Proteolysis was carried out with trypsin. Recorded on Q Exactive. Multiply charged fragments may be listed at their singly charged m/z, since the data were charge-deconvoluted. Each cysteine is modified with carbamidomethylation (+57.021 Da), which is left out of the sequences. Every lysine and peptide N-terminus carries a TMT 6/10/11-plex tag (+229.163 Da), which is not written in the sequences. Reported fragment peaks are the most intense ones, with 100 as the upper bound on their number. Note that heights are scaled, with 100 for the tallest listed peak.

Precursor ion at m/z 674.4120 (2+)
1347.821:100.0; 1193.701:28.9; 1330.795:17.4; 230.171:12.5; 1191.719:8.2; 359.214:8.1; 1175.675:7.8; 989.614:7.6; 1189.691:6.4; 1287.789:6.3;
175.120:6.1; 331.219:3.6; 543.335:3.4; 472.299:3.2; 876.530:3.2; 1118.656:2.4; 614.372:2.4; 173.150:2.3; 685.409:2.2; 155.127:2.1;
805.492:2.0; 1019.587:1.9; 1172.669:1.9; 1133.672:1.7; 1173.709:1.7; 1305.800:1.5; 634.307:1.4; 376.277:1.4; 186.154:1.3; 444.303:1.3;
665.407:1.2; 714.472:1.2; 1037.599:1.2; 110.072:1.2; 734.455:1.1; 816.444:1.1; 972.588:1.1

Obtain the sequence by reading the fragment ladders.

The precursor's neutral mass is 1346.809 Da, given m/z 674.4120 and charge 2+.

With water plus a proton (19.018) as the starting point, the y ladder from the C-terminus reads:
y1 175.120: +156.102 = R
y? 734.455: +559.335 = unidentified residues
y? 805.492: +71.037 = A
y? 876.530: +71.038 = A
y? 989.614: +113.084 = L/I
Spacing between the final y ion and MH+: 358.20 = E with the terminal +229.16

Stepping through the b ions from the N-terminus, beginning from a proton (1.007):
b1 359.214: +358.207 = E with the terminal +229.16
b2 472.299: +113.085 = L/I
b3 543.335: +71.036 = A
b4 614.372: +71.037 = A
b5 685.409: +71.037 = A
b6 816.444: +131.035 = M
b7 1173.709: +357.265 = K(+229.16)
Last b ion to whole peptide (MH+, less water): 156.10 = R

Peptide match ELAAAMKR; calc. mass 1346.811 Da. Telling L from I takes more than these masses.

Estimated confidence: 99%
Fragment matches: 1347.821 precursor, 230.171 tag ion, 359.214 b1, 989.614 y7, 175.120 y1, 331.219 a1, 543.335 b3, 472.299 b2, 876.530 y6, 614.372 b4, 685.409 b5, 805.492 y5, 1173.709 b7, 444.303 a2, 665.407 precursor-H2O++, 734.455 y4, 816.444 b6, 972.588 y7-NH3